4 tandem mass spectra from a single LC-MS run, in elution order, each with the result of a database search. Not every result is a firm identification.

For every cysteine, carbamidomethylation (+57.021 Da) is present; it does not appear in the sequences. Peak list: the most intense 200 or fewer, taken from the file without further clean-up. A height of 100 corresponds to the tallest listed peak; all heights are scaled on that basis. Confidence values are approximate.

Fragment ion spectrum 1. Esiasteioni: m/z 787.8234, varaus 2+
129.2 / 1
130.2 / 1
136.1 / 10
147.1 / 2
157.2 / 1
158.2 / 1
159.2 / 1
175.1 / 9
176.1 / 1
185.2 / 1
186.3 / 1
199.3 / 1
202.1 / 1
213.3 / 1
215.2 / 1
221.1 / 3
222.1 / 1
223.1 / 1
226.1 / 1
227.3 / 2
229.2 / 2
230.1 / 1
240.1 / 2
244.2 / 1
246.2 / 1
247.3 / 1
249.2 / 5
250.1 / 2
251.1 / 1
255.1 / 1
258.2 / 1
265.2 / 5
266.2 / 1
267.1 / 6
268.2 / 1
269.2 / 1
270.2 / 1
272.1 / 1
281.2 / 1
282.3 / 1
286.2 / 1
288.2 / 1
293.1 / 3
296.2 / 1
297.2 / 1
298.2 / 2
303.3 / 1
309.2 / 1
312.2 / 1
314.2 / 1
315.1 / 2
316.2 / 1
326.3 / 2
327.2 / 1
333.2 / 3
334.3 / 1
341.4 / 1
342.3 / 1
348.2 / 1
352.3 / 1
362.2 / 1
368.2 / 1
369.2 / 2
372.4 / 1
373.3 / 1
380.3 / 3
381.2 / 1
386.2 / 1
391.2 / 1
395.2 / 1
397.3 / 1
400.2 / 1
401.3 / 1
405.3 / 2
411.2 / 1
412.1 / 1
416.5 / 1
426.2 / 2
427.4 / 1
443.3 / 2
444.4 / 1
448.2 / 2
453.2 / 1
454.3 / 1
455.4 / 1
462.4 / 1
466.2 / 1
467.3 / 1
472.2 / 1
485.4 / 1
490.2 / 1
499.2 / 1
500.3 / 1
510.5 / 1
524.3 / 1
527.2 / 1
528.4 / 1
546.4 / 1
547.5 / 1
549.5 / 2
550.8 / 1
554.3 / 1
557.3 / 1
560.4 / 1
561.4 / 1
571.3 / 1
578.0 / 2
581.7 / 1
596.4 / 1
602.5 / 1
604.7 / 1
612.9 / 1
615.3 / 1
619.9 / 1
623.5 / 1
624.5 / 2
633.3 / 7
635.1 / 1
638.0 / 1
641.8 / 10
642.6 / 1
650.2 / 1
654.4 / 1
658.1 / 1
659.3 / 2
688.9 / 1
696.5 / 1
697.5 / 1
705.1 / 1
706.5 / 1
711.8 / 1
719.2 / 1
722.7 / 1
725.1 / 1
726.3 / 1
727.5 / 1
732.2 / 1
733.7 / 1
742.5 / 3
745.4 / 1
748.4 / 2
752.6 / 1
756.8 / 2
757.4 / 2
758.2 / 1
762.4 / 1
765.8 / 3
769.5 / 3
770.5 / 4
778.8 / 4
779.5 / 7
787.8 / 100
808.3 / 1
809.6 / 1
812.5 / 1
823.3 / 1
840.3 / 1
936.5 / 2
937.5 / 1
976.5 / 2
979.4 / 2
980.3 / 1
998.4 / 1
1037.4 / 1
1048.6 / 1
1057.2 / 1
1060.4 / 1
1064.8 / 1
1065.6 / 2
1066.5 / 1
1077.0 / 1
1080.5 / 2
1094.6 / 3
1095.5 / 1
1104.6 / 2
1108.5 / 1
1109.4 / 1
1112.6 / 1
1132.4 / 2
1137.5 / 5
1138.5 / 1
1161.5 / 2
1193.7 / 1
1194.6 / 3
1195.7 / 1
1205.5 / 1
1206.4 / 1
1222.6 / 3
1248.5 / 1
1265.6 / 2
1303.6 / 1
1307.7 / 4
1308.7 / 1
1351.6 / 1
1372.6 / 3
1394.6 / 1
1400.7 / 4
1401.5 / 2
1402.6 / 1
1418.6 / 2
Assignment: no confident match

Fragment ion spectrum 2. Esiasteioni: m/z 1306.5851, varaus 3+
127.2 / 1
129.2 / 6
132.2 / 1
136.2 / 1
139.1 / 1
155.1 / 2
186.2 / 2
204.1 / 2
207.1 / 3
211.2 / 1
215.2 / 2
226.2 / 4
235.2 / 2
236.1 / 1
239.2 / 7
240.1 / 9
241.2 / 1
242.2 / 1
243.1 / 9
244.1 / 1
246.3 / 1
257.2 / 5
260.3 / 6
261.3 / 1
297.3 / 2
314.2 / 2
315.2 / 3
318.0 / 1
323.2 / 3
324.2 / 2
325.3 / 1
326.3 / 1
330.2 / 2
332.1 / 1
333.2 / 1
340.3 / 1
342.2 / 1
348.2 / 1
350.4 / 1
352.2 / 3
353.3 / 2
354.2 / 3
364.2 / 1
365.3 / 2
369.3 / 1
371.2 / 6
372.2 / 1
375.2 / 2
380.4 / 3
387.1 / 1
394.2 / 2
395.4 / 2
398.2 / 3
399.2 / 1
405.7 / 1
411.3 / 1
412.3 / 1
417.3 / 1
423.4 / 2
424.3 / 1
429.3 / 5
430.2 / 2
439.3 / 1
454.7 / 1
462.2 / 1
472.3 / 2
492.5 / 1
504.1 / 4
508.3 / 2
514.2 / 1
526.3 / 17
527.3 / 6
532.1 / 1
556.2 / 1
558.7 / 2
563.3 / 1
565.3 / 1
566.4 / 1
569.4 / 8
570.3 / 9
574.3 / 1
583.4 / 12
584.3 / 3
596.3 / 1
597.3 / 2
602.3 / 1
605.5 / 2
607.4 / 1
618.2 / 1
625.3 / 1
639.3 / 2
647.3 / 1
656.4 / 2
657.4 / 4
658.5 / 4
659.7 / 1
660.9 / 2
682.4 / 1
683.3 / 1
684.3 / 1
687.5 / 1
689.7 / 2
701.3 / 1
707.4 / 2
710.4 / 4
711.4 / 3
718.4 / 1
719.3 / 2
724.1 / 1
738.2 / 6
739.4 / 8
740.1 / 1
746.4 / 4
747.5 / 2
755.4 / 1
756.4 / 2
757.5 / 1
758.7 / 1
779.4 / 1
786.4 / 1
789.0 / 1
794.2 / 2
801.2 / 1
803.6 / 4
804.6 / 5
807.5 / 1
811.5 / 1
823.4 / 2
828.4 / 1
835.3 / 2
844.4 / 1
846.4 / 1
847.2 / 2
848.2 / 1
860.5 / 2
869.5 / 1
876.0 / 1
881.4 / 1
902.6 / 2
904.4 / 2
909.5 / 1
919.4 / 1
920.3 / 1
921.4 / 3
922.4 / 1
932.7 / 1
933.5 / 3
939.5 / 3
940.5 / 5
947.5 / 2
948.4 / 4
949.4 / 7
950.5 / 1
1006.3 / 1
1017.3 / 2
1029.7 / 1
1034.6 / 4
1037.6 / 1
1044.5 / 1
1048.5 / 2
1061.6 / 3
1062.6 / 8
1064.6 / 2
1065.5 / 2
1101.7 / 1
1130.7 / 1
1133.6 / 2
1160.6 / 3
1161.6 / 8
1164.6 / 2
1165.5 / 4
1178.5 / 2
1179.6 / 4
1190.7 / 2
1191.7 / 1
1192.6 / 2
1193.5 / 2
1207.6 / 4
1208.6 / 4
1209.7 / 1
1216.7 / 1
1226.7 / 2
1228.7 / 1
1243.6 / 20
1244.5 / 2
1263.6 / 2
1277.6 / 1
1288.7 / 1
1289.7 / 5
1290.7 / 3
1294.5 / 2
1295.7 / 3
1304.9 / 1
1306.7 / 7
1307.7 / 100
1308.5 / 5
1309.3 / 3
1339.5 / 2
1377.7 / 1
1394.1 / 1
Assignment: GGQQKPSYGSGYQSHQGQQQSYNQSPYSNYGPPQGK, 90%
Modified residues: none; Calculated mass: 3916.7426 Da
Interpreted peaks: 129.2 = y1-H2O, 136.2 = imm(Y), 204.1 = y2, 226.2 = b3-NH3, 243.1 = b3, 314.2 = y3-H2O, 315.2 = y3-NH3, 332.1 = y3, 354.2 = b4-NH3, 371.2 = b4, 372.2 = b4 isotope, 412.3 = y4-NH3, 429.3 = y4, 508.3 = y5-H2O, 526.3 = y5, 527.3 = y5 isotope, 565.3 = y6-H2O, 583.4 = y6, 584.3 = y6 isotope, 596.3 = b6, 683.3 = b7, 746.4 = y7, 747.5 = y7 isotope, 846.4 = b8, 860.5 = y8, 947.5 = y9, 1178.5 = y21^2+, 1192.6 = b12-H2O, 1193.5 = b12-H2O isotope, 1207.6 = y11, 1208.6 = y11 isotope, 1294.5 = y12

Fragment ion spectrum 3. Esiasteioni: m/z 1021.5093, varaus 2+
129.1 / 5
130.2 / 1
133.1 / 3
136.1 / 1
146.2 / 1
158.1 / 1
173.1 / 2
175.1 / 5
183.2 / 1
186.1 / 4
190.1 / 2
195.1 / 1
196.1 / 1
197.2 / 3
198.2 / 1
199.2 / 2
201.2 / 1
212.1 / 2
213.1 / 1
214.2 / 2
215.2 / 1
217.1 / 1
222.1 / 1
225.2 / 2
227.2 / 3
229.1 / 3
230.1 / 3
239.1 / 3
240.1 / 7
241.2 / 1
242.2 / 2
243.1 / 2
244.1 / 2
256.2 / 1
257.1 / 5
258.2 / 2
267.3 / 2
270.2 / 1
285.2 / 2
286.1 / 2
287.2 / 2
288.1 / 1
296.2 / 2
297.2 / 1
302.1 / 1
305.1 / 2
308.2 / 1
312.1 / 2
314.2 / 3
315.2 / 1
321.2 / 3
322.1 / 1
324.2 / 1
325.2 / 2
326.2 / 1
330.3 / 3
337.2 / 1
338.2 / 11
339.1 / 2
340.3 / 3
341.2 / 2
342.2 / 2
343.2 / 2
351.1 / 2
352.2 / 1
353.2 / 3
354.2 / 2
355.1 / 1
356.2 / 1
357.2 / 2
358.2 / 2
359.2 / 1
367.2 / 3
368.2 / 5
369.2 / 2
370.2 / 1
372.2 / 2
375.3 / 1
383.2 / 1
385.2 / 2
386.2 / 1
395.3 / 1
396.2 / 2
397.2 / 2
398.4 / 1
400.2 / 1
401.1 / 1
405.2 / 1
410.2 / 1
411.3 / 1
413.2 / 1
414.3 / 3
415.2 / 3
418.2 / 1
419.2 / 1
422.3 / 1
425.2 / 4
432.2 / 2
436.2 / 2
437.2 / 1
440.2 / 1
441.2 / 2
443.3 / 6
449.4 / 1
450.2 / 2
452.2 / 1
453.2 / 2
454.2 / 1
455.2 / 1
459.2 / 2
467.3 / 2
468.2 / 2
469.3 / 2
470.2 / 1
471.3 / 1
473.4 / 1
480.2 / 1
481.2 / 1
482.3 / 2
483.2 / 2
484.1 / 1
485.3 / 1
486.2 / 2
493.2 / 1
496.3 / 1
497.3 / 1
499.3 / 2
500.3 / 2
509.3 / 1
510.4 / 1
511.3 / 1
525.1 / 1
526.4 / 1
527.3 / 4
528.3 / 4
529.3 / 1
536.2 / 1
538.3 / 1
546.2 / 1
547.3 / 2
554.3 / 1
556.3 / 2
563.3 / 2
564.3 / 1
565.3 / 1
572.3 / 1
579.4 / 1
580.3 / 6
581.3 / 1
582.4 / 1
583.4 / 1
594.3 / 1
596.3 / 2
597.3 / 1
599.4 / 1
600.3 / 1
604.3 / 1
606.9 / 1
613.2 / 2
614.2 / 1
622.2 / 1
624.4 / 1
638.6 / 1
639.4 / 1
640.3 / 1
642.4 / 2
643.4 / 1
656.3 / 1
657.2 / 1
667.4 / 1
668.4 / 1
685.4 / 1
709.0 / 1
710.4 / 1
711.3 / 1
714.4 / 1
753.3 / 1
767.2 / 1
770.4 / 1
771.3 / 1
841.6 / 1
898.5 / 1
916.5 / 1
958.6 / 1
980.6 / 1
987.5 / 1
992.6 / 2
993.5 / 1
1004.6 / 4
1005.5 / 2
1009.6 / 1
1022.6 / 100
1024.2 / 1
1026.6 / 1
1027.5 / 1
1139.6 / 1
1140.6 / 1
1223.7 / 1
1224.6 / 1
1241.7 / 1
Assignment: GKVEIDQQQLTQQQLN(deam)GN, 85%
Modified residues: deamidation on N16; Calculated mass: 2041.0076 Da
Interpreted peaks: 133.1 = y1, 158.1 = a2, 186.1 = b2, 190.1 = y2, 257.1 = a3, 267.3 = b3-H2O, 285.2 = b3, 305.1 = y3, 396.2 = b4-H2O, 414.3 = b4, 418.2 = y4, 509.3 = b5-H2O, 527.3 = b5, 528.3 = y5-H2O, 529.3 = y5-H2O isotope, 546.2 = y5, 624.4 = b6-H2O, 642.4 = b6, 753.3 = b7-NH3, 770.4 = b7, 898.5 = b8, 1026.6 = b9, 1139.6 = b10, 1223.7 = b11-NH3

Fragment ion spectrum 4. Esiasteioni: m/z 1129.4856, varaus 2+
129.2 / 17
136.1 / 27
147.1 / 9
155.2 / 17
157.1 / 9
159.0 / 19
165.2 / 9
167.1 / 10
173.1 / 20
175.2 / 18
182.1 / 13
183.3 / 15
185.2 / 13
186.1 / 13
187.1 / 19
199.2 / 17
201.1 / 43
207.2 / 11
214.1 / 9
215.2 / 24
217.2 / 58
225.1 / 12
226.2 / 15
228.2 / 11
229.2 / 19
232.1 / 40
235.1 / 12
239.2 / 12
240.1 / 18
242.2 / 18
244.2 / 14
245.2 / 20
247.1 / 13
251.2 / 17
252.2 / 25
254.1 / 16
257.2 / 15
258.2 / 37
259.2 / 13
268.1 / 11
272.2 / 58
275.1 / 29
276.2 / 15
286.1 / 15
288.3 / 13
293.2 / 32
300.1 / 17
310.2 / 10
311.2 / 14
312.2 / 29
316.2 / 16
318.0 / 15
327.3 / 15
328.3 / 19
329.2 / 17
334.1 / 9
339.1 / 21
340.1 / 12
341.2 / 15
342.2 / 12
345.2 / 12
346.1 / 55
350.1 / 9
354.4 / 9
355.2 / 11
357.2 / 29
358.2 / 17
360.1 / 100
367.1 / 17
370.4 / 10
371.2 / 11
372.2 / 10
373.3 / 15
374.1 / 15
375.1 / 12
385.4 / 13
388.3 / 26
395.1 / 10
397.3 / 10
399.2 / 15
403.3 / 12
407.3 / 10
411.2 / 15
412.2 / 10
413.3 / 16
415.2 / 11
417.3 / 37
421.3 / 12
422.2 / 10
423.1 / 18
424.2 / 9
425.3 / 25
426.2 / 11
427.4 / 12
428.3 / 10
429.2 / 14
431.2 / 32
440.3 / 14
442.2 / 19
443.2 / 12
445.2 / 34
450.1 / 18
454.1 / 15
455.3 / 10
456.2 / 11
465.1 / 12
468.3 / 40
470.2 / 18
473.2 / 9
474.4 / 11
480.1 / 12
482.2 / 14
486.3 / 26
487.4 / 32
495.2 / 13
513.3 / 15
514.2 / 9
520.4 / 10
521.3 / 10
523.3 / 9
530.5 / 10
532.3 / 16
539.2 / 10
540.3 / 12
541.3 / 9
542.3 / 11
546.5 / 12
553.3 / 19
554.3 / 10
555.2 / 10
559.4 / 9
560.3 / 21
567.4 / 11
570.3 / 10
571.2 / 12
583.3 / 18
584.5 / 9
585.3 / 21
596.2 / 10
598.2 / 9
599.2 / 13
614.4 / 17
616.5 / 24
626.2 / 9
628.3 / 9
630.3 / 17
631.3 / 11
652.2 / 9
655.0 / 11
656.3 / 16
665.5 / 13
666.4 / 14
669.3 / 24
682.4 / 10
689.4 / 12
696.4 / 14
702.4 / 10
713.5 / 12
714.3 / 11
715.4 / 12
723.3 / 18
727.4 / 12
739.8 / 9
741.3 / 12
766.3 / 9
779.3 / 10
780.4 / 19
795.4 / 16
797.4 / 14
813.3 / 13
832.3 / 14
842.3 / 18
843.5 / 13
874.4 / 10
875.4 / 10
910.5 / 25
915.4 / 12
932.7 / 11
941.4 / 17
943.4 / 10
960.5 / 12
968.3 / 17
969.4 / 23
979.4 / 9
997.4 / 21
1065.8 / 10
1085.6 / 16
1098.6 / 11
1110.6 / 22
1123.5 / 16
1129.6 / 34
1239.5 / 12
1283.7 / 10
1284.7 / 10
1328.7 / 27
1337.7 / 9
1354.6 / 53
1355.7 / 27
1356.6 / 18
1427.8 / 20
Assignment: SEEAPAGCGAEGGGPGSGPFADLAP, 65%
Interpreted peaks: 187.1 = y2, 199.2 = b2-H2O, 217.2 = b2, 300.1 = y3, 328.3 = b3-H2O, 346.1 = b3, 399.2 = b4-H2O, 415.2 = y4, 417.3 = b4, 468.3 = y5-H2O, 486.3 = y5 or a5, 567.4 = b6-H2O, 585.3 = b6, 614.4 = a7, 874.4 = y9, 1085.6 = y12, 1328.7 = y15

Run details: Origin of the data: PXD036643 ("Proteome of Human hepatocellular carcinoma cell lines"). This one is from Homo sapiens. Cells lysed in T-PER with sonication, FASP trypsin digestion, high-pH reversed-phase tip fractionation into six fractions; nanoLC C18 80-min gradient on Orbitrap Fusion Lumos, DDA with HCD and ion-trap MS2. Proteolysis: trypsin. Method used for fragmentation: HCD. Fragments were measured at unit resolution, so match them within 0.5 m/z.